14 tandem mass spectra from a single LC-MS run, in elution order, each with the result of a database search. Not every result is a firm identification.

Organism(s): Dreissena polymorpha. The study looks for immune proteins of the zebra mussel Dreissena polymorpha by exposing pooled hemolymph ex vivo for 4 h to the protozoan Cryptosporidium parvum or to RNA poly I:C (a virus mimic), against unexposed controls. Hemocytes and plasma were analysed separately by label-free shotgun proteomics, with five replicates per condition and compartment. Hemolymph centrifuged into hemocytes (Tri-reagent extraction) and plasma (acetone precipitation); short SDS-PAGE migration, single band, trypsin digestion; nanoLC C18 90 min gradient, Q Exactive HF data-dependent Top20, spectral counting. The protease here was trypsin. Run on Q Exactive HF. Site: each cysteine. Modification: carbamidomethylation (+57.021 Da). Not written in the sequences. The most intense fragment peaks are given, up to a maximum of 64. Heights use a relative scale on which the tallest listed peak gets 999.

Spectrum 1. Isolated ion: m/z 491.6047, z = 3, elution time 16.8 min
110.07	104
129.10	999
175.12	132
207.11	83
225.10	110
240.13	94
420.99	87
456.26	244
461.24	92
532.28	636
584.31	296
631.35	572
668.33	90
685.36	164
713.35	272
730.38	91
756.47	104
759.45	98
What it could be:
1) RGLEQEKVAAQSR isolated at M+1: 99%
PTMs: none; Calculated mass: 1470.7903 Da
Fragment ions: 532.28 is y(5), 631.35 is y(6), 584.31 is b(5), 713.35 is b(6), 456.26 is b(4), 685.36 is a(6), 175.12 is y(1), 759.45 is y(7), 461.24 is y(4)

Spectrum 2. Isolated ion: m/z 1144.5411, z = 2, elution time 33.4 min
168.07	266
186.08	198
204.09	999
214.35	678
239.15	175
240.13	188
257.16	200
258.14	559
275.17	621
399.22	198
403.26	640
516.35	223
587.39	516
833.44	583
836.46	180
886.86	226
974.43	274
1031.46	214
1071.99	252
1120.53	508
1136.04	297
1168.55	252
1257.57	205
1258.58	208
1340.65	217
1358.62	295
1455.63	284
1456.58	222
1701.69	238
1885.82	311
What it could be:
1) VKLESQ(deam)EDTHGDDMDALKQK: 80%
Fragment ions: 403.26 is y(3), 275.17 is y(2), 833.44 is y(7), 258.14 is y(2)-NH3, 587.39 is y(5), 1120.53 is y(10), 1885.82 is b(17), 1136.04 is precursor-NH3 2+, 1358.62 is y(12), 1455.63 is b(13), 974.43 is y(17) 2+, 1168.55 is b(10), 1701.69 is b(15), 886.86 is b(16) 2+, 516.35 is y(4), 1340.65 is y(12)-H2O, 1258.58 is y(11) M+1, 1257.57 is y(11), 257.16 is y(2)-H2O

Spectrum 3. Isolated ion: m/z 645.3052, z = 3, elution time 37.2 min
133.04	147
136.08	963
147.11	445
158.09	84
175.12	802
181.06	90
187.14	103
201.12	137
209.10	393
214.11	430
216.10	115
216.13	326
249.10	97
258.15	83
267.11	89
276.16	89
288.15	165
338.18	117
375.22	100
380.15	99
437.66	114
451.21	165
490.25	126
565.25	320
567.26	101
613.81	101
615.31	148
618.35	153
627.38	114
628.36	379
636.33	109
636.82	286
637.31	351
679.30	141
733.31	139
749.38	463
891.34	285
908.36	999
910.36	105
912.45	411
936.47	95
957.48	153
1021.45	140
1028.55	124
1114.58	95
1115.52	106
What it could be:
1) RMYNNNDLYMKDVEK isolated at M+1: 99%
PTMs: none; Calculated mass: 1931.8870 Da
Fragment ions: 908.36 is b(7), 136.08 is imm. Y, 749.38 is y(6), 147.11 is y(1), 912.45 is y(7), 565.25 is b(4), 891.34 is b(7)-NH3, 288.15 is b(2), 451.21 is b(3), 618.35 is y(5), 679.30 is b(5), 1021.45 is b(8), 490.25 is y(4), 375.22 is y(3), 276.16 is y(2), 258.15 is y(2)-H2O

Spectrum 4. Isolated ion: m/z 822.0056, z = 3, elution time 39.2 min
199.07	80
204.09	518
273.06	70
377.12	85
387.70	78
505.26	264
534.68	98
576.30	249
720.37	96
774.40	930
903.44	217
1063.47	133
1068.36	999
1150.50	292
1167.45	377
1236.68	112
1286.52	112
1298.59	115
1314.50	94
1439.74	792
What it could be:
1) RCGGCCTSD(me)VFSCEPTATQEK: 25%
2) R(me)CGGCCTSDVFSCEPTATQEK: 15%
Fragment ions under the best match: 1068.36 is b(9), 774.40 is y(7), 1167.45 is b(10), 1150.50 is y(10), 505.26 is y(4), 576.30 is y(5), 903.44 is y(8), 1063.47 is y(9), 534.68 is b(9) 2+, 1314.50 is b(11), 387.70 is y(7) 2+

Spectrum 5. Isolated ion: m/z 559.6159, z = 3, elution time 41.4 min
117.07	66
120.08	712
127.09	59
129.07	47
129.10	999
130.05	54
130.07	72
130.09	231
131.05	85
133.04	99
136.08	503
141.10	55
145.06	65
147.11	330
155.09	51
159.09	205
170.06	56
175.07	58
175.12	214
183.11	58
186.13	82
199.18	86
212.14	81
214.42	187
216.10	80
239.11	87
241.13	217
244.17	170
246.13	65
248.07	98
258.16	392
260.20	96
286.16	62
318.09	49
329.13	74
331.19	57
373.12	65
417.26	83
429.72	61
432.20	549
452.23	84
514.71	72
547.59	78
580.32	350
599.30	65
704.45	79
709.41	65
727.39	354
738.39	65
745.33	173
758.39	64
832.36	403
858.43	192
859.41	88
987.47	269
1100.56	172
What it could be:
1) GSGVM(ox)KIEMFYNRK isolated at M+1: 99%
PTMs: oxidation on M5; Calculated mass: 1674.8222 Da
Fragment ions: 129.10 is y(1)-H2O, 120.08 is imm. F, 136.08 is imm. Y, 727.39 is y(5), 580.32 is y(4), 147.11 is y(1), 987.47 is y(7), 130.09 is y(1)-NH3, 858.43 is y(6), 1100.56 is y(8), 117.07 is a(2), 145.06 is b(2), 429.72 is y(6) 2+

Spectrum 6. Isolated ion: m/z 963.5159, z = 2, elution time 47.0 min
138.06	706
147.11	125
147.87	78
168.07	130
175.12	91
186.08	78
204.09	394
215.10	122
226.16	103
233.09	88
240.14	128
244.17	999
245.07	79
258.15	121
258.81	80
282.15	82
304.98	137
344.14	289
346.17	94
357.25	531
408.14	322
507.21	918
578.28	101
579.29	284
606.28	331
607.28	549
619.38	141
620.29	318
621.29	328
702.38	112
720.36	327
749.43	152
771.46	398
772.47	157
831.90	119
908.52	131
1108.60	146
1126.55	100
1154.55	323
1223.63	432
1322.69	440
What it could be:
1) KETMIVDAEHPVEVTVK isolated at M+1: 85%
PTMs: none; Calculated mass: 1923.9976 Da
Fragment ions: 1322.69 is y(12), 1223.63 is y(11), 771.46 is y(7), 1154.55 is b(10), 1108.60 is y(10), 908.52 is y(8), 240.14 is b(2)-H2O, 147.11 is y(1), 258.15 is b(2), 831.90 is b(15)-NH3 2+, 702.38 is b(6)

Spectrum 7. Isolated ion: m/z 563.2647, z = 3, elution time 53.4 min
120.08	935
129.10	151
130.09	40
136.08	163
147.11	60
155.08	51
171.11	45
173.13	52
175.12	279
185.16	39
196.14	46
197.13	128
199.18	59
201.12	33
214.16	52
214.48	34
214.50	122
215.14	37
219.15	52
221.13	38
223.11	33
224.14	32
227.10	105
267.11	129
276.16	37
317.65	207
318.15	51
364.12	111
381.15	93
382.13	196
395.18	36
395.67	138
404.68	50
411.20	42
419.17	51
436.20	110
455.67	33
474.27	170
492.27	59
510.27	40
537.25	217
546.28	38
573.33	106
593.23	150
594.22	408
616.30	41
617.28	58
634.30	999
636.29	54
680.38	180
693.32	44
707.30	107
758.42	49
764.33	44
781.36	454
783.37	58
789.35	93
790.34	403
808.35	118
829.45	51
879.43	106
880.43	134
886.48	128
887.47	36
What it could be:
1) HQ(deam)DPDITVFPTCTR: 98%
PTMs: deamidation on Q2; Calculated mass: 1686.7672 Da
Fragment ions: 634.30 is y(5), 120.08 is imm. F, 781.36 is y(6), 594.22 is b(5), 790.34 is b(7)-H2O, 175.12 is y(1), 537.25 is y(4), 317.65 is y(5) 2+, 382.13 is b(3), 395.67 is b(7)-H2O 2+, 880.43 is y(7), 267.11 is b(2), 197.13 is internal IT-H2O, 808.35 is b(7), 364.12 is b(3)-H2O, 436.20 is y(3), 707.30 is b(6), 617.28 is y(5)-NH3, 173.13 is internal TV-CO, 419.17 is y(3)-NH3, 404.68 is b(7) 2+, 764.33 is y(6)-NH3, 616.30 is y(5)-H2O, 276.16 is y(2), 215.14 is internal IT, 201.12 is internal TV

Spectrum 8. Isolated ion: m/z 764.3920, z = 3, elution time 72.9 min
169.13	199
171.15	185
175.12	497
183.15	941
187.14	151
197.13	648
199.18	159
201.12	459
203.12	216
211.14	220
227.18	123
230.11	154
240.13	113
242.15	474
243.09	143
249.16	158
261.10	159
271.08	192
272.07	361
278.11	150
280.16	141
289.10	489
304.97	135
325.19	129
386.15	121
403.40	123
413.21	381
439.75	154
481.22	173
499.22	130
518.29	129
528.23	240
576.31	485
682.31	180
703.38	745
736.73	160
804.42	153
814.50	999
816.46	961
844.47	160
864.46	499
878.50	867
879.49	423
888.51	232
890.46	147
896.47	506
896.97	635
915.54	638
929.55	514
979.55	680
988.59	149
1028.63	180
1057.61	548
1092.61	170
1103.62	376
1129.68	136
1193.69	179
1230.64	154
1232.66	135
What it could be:
1) QCPLPSIDDATITPIKAM(ox)FR isolated at M+1: 90%
PTMs: oxidation on M18; Calculated mass: 2289.1497 Da
Fragment ions: 814.50 is y(7)-CH4SO, 878.50 is y(7), 979.55 is y(8), 915.54 is y(8)-CH4SO, 896.97 is y(16) 2+ M+1, 896.47 is y(16) 2+, 175.12 is y(1), 289.10 is b(2), 413.21 is internal PSID, 272.07 is b(2)-NH3, 528.23 is internal PSIDD, 271.08 is b(2)-H2O, 1028.63 is y(9)-CH4SO, 1193.69 is y(10), 481.22 is b(4)-H2O, 1092.61 is y(9), 261.10 is a(2), 439.75 is y(7) 2+, 804.42 is y(14) 2+, 1129.68 is y(10)-CH4SO, 386.15 is b(3)

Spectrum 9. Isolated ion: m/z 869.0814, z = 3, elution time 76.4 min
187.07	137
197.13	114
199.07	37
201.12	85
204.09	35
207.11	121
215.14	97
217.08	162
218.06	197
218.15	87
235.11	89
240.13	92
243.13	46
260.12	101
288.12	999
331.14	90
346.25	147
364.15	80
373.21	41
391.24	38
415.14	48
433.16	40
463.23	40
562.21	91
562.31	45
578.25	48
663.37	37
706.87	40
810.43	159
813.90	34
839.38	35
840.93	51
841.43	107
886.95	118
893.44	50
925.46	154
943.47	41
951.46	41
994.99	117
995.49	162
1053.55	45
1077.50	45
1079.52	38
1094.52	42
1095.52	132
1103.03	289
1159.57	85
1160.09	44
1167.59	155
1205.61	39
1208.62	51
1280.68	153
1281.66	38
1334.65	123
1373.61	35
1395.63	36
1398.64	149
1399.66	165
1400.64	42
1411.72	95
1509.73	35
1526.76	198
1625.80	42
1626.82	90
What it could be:
1) GCLASFDLNGAVPDLM(ox)NYATDKSK isolated at M+2: 35%
Fragment ions: 218.06 is b(2), 1398.64 is y(12), 1334.65 is y(12)-CH4SO, 331.14 is b(3), 1626.82 is y(15) M+1, 1625.80 is y(15), 1400.64 is b(14)-NH3

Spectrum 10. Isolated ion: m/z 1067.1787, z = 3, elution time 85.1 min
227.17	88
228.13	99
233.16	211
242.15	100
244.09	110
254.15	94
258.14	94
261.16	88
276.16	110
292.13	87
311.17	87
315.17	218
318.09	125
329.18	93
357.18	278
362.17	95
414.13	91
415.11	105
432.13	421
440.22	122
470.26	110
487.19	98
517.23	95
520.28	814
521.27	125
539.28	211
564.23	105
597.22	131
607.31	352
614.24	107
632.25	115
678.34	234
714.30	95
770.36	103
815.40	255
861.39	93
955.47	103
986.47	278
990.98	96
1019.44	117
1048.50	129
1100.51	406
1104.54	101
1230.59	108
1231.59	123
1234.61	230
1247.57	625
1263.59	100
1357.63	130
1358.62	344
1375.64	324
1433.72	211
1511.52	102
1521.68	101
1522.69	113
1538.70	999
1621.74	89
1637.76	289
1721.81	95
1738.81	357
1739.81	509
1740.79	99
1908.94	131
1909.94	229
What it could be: none found

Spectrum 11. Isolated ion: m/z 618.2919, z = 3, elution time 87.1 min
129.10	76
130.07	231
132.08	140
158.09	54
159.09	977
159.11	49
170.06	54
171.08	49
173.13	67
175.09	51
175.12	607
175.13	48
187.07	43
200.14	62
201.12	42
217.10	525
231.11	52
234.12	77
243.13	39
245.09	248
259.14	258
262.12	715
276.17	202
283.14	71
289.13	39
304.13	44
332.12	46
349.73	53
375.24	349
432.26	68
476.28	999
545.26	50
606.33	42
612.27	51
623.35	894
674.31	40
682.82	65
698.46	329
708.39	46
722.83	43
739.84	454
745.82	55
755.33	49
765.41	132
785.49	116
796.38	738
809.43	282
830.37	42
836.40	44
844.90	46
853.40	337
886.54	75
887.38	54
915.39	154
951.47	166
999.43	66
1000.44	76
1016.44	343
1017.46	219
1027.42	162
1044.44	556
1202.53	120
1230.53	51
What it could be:
1) FNINEFAGEWFTVTR and a sodium ion in place of a proton (+21.982 Da), position not fixed by the fragments: 90%
Fragment ions: 476.28 is y(4), 159.09 is imm. W, 623.35 is y(5), 796.38 is y(13) 2+, 262.12 is b(2), 175.12 is y(1), 1044.44 is b(9), 739.84 is y(12) 2+, 375.24 is y(3), 1016.44 is a(9), 853.40 is y(14) 2+, 809.43 is y(6), 259.14 is y(2)-NH3, 245.09 is b(2)-NH3, 276.17 is y(2), 1027.42 is b(9)-NH3, 1202.53 is a(10), 234.12 is a(2), 1000.44 is y(8)-NH3, 173.13 is internal TV-CO, 682.82 is y(11) 2+, 158.09 is y(1)-NH3, 1230.53 is b(10), 201.12 is internal TV

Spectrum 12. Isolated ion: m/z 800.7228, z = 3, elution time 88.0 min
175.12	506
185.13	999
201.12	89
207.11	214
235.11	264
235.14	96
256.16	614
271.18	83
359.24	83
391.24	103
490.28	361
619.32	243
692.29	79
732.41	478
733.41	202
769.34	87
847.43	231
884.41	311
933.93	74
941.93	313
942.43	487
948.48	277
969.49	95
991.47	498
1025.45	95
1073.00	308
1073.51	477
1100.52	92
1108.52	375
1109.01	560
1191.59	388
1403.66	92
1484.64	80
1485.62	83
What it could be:
1) ALAYVDTLQPDGWTDIEMALR and a sodium ion in place of a proton (+21.982 Da), position not fixed by the fragments: 90%
Fragment ions: 185.13 is b(2), 256.16 is b(3), 175.12 is y(1), 991.47 is y(17) 2+, 942.43 is y(16) 2+ M+1, 732.41 is y(6), 1073.51 is y(18) 2+ M+1, 1191.59 is y(10), 1108.52 is y(19) 2+, 490.28 is y(4), 941.93 is y(16) 2+, 884.41 is y(15) 2+, 1073.00 is y(18) 2+, 948.48 is y(8), 235.11 is internal AY, 619.32 is y(5), 847.43 is y(7), 207.11 is internal AY-CO, 271.18 is y(2)-NH3, 359.24 is y(3)

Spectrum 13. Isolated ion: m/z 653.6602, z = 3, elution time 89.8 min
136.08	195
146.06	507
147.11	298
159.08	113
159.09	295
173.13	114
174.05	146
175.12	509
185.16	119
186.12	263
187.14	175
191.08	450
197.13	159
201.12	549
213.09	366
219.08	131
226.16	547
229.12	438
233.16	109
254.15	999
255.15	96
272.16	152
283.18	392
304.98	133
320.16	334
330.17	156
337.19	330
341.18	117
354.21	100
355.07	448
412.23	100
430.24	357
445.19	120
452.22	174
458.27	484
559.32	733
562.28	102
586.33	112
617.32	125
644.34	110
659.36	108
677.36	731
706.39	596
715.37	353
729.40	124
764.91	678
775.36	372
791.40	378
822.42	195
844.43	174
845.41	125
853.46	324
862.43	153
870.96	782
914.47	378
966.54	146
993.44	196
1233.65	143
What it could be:
1) MSPDLQIADLFFTSPVR with a sodium ion in place of a proton (+21.982 Da) (unlocalised): 90%
Fragment ions: 870.96 is y(15) 2+, 559.32 is y(5), 764.91 is y(13) 2+, 706.39 is y(6), 175.12 is y(1), 458.27 is y(4), 191.08 is a(2), 914.47 is y(16) 2+, 853.46 is y(7), 186.12 is y(3) 2+, 993.44 is b(9), 822.42 is y(14) 2+, 862.43 is y(15)-NH3 2+, 966.54 is y(8), 219.08 is b(2), 644.34 is y(11) 2+, 354.21 is y(3)-NH3

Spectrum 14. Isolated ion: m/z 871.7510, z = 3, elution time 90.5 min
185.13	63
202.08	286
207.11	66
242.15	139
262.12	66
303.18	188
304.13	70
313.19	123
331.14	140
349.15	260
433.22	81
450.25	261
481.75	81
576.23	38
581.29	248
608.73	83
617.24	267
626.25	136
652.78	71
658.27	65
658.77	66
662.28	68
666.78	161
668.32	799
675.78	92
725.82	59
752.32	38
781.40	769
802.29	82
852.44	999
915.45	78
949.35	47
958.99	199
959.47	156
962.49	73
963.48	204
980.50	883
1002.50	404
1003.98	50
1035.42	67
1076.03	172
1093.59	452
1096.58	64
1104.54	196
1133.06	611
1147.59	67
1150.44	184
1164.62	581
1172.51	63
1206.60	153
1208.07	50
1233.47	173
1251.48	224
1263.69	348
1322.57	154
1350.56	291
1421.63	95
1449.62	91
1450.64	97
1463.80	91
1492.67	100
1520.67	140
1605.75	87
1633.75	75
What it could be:
1) NSFGGFSSTQDTVVALQALSMFGAR with a sodium ion in place of a proton (+21.982 Da) (unlocalised): 90%
Fragment ions: 852.44 is y(8), 980.50 is y(9), 668.32 is y(6), 781.40 is y(7), 1133.06 is y(22) 2+, 1164.62 is y(11), 1093.59 is y(10), 1002.50 is y(19) 2+, 1263.69 is y(12), 1350.56 is b(13), 202.08 is b(2), 450.25 is y(4), 349.15 is b(3), 581.29 is y(5), 1251.48 is b(12), 963.48 is y(9)-NH3, 958.99 is y(18) 2+, 1104.54 is y(21) 2+, 303.18 is y(3), 1150.44 is b(11), 1233.47 is b(12)-H2O, 1076.03 is y(20) 2+, 1322.57 is a(13), 1206.60 is y(23) 2+, 331.14 is b(3)-H2O, 1520.67 is b(15), 242.15 is internal LQ, 313.19 is internal ALQ, 1492.67 is a(15), 1450.64 is b(14) M+1, 1421.63 is a(14), 1449.62 is b(14), 1463.80 is y(14), 1605.75 is a(16), 433.22 is y(4)-NH3, 481.75 is y(9)-H2O 2+, 1633.75 is b(16), 962.49 is y(9)-H2O, 1147.59 is y(11)-NH3, 262.12 is internal FGG, 185.13 is internal AL